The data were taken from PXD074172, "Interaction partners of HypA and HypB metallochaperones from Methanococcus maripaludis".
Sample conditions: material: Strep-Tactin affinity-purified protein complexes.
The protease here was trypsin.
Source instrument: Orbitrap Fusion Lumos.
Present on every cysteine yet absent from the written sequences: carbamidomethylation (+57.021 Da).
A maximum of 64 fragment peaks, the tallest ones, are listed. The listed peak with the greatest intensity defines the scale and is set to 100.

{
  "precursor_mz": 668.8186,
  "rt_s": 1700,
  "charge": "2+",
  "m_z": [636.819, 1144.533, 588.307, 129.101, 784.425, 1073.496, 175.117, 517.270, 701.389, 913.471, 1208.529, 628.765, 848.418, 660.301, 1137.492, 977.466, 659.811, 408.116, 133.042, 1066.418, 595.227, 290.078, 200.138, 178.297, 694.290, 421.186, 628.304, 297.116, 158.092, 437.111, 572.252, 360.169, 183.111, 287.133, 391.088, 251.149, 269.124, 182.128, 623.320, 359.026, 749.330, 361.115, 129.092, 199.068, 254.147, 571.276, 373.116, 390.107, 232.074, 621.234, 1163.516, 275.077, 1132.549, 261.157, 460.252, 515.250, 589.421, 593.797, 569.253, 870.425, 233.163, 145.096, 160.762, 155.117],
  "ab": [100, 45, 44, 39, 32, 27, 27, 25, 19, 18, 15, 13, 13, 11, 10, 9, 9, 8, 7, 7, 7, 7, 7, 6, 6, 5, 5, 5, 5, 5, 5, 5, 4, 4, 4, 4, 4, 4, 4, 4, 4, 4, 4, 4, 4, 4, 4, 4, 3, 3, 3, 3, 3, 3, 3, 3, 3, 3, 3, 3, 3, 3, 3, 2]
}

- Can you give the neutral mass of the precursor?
  In daltons, 1335.623, from (m/z − 1.00728) × 2.

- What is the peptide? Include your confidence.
  KACEM[+15.9949]IAGGVER
Reliability: firm

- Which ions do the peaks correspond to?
  133.042 → imm. C(cam)
158.092 → y1-NH3
175.117 → y1
182.128 → b2-H2O
183.111 → b2-NH3
200.138 → b2
232.074 → internal-AC
287.133 → y2-NH3
290.078 → internal-CE
360.169 → b3
361.115 → internal-ACE
437.111 → internal-CEM[+15.9949]
460.252 → y4
517.270 → y5
569.253 → y10 2+
571.276 → y6-NH3
588.307 → y6
636.819 → precursor-CH4SO 2+
659.811 → precursor-H2O 2+
660.301 → precursor-NH3 2+
701.389 → y7
749.330 → b6
784.425 → y8-CH4SO
848.418 → y8
913.471 → y9-CH4SO
977.466 → y9
1073.496 → y10-CH4SO
1137.492 → y10
1144.533 → y11-CH4SO
1208.529 → y11

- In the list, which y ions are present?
  y1, y4, y5, y6, y7, y8, y9, y10 and y11.

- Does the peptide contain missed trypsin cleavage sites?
  1, namely after K1.